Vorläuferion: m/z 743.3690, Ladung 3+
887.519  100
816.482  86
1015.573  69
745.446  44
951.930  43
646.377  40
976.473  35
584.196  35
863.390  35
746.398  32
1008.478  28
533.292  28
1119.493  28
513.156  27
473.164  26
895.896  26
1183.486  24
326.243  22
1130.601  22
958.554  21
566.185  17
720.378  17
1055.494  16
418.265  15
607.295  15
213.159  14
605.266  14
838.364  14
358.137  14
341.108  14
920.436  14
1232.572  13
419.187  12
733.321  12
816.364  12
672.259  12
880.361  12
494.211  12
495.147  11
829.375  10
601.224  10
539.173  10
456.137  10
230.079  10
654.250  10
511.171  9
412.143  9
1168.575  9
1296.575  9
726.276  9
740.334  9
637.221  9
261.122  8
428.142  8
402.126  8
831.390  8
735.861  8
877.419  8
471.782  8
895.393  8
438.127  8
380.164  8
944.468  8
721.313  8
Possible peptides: {"VLLLNNQHLGM[Oxidation]VM[Oxidation]QWEDR": 0.99}
PTMs: oxidation on M11 and oxidation on M13 | Formula: C96H154N28O29S2 | Precursor mass error: -1.2 ppm | Matched intensity: 27% | Stretches of unproven order: V1-L2, N6-H8, G10-V12, E16-R18
What each peak is:
ion	m/z
b(2)	213.159
b(3)	326.243
y(3)	419.187
y(4)	605.266
y(5)	733.321
y(6)-64	816.364
y(13)^2+	838.364
y(14)-64^2+	863.390
y(6)	880.361
y(14)^2+	895.393
y(15)^2+	951.930
y(16)-64^2+	976.473
y(16)^2+	1008.478
y(9)-64	1119.493
y(9)	1183.486
y(10)-64	1232.572
y(10)	1296.575

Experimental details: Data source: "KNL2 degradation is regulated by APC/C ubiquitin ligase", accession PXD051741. Taxon: Arabidopsis thaliana. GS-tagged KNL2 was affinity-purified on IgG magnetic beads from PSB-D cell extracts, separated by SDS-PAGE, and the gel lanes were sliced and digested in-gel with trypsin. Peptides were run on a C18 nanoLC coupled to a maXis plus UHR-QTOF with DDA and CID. Sample details: extract: IgG bead affinity purification, in-gel tryptic digest. Enzyme: trypsin. Measurements were performed with maXis as the instrument.